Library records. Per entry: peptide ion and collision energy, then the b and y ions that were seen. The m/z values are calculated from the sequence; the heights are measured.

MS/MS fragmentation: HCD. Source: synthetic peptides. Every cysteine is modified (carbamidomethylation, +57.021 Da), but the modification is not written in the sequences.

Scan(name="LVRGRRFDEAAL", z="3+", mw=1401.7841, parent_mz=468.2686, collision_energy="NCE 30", peak_list=[(645.357,24,"y11^2"),(636.352,100,"b11^2"),(600.833,59,"b10^2"),(565.315,22,"b9^2"),(500.794,73,"b8^2"),(443.280,5,"b7^2"),(403.219,5,"y4"),(369.746,10,"b6^2"),(213.160,3,"b2"),(203.139,29,"y2"),(132.102,71,"y1")])

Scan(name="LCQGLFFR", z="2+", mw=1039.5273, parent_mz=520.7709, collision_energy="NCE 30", peak_list=[(927.451,24,"y7"),(767.420,100,"y6"),(639.361,59,"y5"),(582.340,6,"y4"),(469.256,18,"y3"),(464.229,22,"y7^2"),(459.202,3,"b4"),(402.181,1,"b3"),(322.187,9,"y2"),(274.122,31,"b2"),(175.119,9,"y1")])

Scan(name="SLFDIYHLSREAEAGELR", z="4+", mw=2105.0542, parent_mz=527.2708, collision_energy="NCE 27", peak_list=[(879.942,2,"y15^2"),(822.429,2,"y14^2"),(765.887,8,"y13^2"),(684.355,9,"y12^2"),(674.347,3,"y6"),(673.681,3,"y17^3"),(635.987,100,"y16^3"),(615.826,6,"y11^2"),(586.964,12,"y15^3"),(559.283,4,"y10^2"),(548.622,6,"y14^3"),(545.304,2,"y5"),(510.927,3,"y13^3"),(456.572,2,"y12^3"),(288.203,4,"y2"),(201.123,10,"b2")])

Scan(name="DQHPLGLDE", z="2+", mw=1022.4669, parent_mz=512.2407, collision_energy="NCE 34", peak_list=[(876.421,20,"b8"),(761.394,28,"b7"),(648.310,42,"b6"),(643.330,3,"y6"),(591.289,14,"b5"),(546.277,1,"y5"),(478.204,4,"b4"),(438.714,2,"b8^2"),(433.193,1,"y4"),(381.152,80,"b3"),(376.171,2,"y3"),(324.659,2,"b6^2"),(263.087,86,"y2"),(244.093,4,"b2"),(148.060,100,"y1")])

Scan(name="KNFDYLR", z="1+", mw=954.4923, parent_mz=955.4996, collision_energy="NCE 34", peak_list=[(827.405,4,"y6"),(781.388,11,"b6"),(713.362,5,"y5"),(668.304,10,"b5"),(566.293,6,"y4"),(505.241,15,"b4"),(451.266,100,"y3"),(390.214,8,"b3"),(288.203,9,"y2"),(243.145,6,"b2"),(175.119,51,"y1")])

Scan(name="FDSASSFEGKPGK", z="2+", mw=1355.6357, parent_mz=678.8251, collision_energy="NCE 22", peak_list=[(1210.537,4,"b12"),(1094.548,24,"y11"),(1056.463,39,"b10"),(1007.516,15,"y10"),(936.479,54,"y9"),(871.347,15,"b8"),(849.446,40,"y8"),(762.414,25,"y7"),(742.304,4,"b7"),(615.346,21,"y6"),(605.291,17,"y12^2"),(595.236,4,"b6"),(547.777,100,"y11^2"),(508.204,9,"b5"),(504.261,8,"y10^2"),(486.303,24,"y5"),(468.743,3,"y9^2"),(429.282,4,"y4"),(421.172,11,"b4"),(350.135,20,"b3"),(301.187,84,"y3"),(263.103,25,"b2"),(204.134,2,"y2"),(147.113,2,"y1")])

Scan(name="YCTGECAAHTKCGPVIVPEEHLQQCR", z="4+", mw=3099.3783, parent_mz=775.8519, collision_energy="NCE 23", peak_list=[(1196.548,20,"y9"),(1130.495,5,"b20^2"),(1099.495,4,"y8"),(1065.974,4,"b19^2"),(979.779,11,"y25^3"),(970.452,5,"y7"),(952.926,6,"b17^2"),(926.435,100,"y24^3"),(911.440,8,"y15^2"),(892.753,30,"y23^3"),(846.850,5,"b15^2"),(841.410,4,"y6"),(837.380,4,"b22^3"),(831.425,15,"y14^2"),(830.732,18,"y21^3"),(799.686,4,"b21^3"),(777.388,6,"y20^3"),(754.388,10,"y12^2"),(730.030,3,"y18^3"),(720.279,5,"b12^2"),(704.854,6,"y11^2"),(704.351,9,"y5"),(648.312,6,"y10^2"),(598.777,20,"y9^2"),(591.267,9,"y4"),(535.612,4,"y13^3"),(485.730,12,"y7^2"),(463.208,5,"y3"),(425.149,6,"b3"),(421.208,4,"y6^2"),(335.150,7,"y2"),(324.101,33,"b2"),(175.119,5,"y1")])

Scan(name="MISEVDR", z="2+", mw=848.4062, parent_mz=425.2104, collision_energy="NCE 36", peak_list=[(718.373,19,"y6"),(605.289,100,"y5"),(518.257,9,"y4"),(389.214,20,"y3"),(332.164,1,"b3"),(290.146,4,"y2"),(245.132,4,"b2"),(175.119,65,"y1")])

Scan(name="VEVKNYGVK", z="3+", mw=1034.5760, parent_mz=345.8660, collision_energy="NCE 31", peak_list=[(790.409,4,"b7"),(708.404,81,"y6"),(580.309,90,"y5"),(570.325,3,"b5"),(468.761,3,"y8^2"),(466.266,42,"y4"),(456.282,2,"b4"),(404.240,28,"y7^2"),(354.706,32,"y6^2"),(303.203,42,"y3"),(246.181,20,"y2"),(233.637,2,"y4^2"),(229.118,33,"b2"),(147.113,100,"y1")])

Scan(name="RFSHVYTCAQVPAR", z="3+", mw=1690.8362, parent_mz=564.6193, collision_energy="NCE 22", peak_list=[(1164.583,4,"y10"),(1122.515,8,"b9"),(1065.515,43,"y9"),(902.451,93,"y8"),(891.447,11,"b7"),(801.404,65,"y7"),(790.399,23,"b6"),(759.370,7,"b13^2"),(723.851,6,"b12^2"),(675.325,49,"b11^2"),(641.373,58,"y6"),(627.336,63,"b5"),(625.790,91,"b10^2"),(582.795,13,"y10^2"),(570.336,62,"y5"),(561.761,65,"b9^2"),(533.261,44,"y9^2"),(528.268,80,"b4"),(526.243,53,"b8^2"),(451.729,31,"y8^2"),(446.227,57,"b7^2"),(442.277,38,"y4"),(401.205,14,"y7^2"),(395.703,100,"b6^2"),(343.209,70,"y3"),(314.172,84,"b5^2"),(285.672,7,"y5^2"),(264.638,30,"b4^2"),(175.119,7,"y1")])

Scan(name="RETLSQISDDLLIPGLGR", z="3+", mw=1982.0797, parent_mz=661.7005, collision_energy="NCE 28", peak_list=[(1484.796,3,"b13"),(1371.711,11,"b12"),(1258.627,15,"b11"),(1155.637,5,"y11"),(1145.543,24,"b10"),(1068.605,3,"y10"),(1030.516,2,"b9"),(953.578,3,"y9"),(915.489,2,"b8"),(838.551,4,"y8"),(828.457,14,"b7"),(725.467,28,"y7"),(715.373,19,"b6"),(686.359,4,"b12^2"),(629.817,12,"b11^2"),(612.383,32,"y6"),(587.315,3,"b5"),(573.275,19,"b10^2"),(499.299,100,"y5"),(458.248,4,"b8^2"),(414.732,3,"b7^2"),(402.246,4,"y4"),(306.695,2,"y6^2"),(250.153,17,"y5^2"),(232.140,2,"y2"),(175.119,1,"y1")])

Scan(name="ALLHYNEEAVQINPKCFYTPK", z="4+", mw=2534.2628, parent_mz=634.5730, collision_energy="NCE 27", peak_list=[(1395.709,1,"y11"),(1268.627,5,"b11"),(1267.650,5,"y10"),(1154.566,11,"y9"),(1140.568,5,"b10"),(1051.007,6,"y17^2"),(1041.500,51,"b9"),(1040.523,24,"y8"),(970.463,32,"b8"),(969.475,3,"y16^2"),(943.471,3,"y7"),(912.453,5,"y15^2"),(847.932,24,"y14^2"),(841.420,47,"b7"),(822.083,4,"y20^3"),(815.376,9,"y6"),(784.388,59,"y19^3"),(783.411,100,"y13^2"),(748.381,77,"b13^2"),(747.892,94,"y12^2"),(746.693,8,"y18^3"),(712.378,22,"b6"),(698.358,99,"y11^2"),(655.345,4,"y5"),(634.817,43,"b11^2"),(634.329,61,"y10^2"),(598.335,9,"b5"),(577.787,19,"y9^2"),(570.788,2,"b10^2"),(522.610,1,"y13^3"),(521.254,22,"b9^2"),(520.765,21,"y8^2"),(508.277,3,"y4"),(498.931,11,"y12^3"),(485.735,27,"b8^2"),(472.239,7,"y7^2"),(465.908,2,"y11^3"),(435.271,8,"b4"),(421.214,17,"b7^2"),(356.692,3,"b6^2"),(345.213,7,"y3"),(244.166,42,"y2"),(185.128,16,"b2"),(147.113,2,"y1")])

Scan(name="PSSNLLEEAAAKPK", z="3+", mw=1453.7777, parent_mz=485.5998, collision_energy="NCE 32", peak_list=[(956.541,5,"y9"),(941.457,1,"b9"),(870.420,7,"b8"),(843.457,31,"y8"),(741.378,13,"b7"),(714.414,30,"y7"),(679.370,5,"y13^2"),(635.854,3,"y12^2"),(612.335,20,"b6"),(592.338,1,"y11^2"),(585.372,45,"y6"),(514.335,48,"y5"),(499.251,100,"b5"),(478.774,1,"y9^2"),(443.298,26,"y4"),(422.232,3,"y8^2"),(386.167,42,"b4"),(372.261,16,"y3"),(357.711,1,"y7^2"),(293.190,8,"y6^2"),(272.124,8,"b3"),(257.671,7,"y5^2"),(244.166,40,"y2"),(185.092,4,"b2"),(147.113,5,"y1")])